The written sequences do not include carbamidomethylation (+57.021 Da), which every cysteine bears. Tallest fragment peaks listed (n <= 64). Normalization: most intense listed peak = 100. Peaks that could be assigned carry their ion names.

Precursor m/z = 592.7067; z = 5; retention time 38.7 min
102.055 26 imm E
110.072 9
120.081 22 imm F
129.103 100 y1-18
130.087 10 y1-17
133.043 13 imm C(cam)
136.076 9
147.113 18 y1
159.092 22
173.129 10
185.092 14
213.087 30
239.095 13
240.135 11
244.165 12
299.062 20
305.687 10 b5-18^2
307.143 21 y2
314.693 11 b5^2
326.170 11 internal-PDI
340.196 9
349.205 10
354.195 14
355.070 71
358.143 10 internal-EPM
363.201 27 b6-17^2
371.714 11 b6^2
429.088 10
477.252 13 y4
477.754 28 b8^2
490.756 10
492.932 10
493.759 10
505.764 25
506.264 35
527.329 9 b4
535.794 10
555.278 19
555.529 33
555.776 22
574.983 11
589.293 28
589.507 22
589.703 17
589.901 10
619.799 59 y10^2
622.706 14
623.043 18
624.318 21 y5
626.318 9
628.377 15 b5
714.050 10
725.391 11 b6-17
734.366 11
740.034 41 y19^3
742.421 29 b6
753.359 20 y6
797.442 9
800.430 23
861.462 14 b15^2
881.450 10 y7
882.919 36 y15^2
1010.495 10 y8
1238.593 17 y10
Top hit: RKLETNPDIKPSNVEPMEKEFGLCK, probability 99%
Modified residues: only the fixed ones
Formula: C128H211N35O41S2
Calculated mass: 2958.4943 Da
Error: +0.9 ppm
Backbone bonds with an ion: 13 of 24
Observed mass: 2958.497 Da

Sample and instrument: Organism(s): Homo sapiens. Enzymatic digestion was performed using trypsin. Fragmentation used: HCD.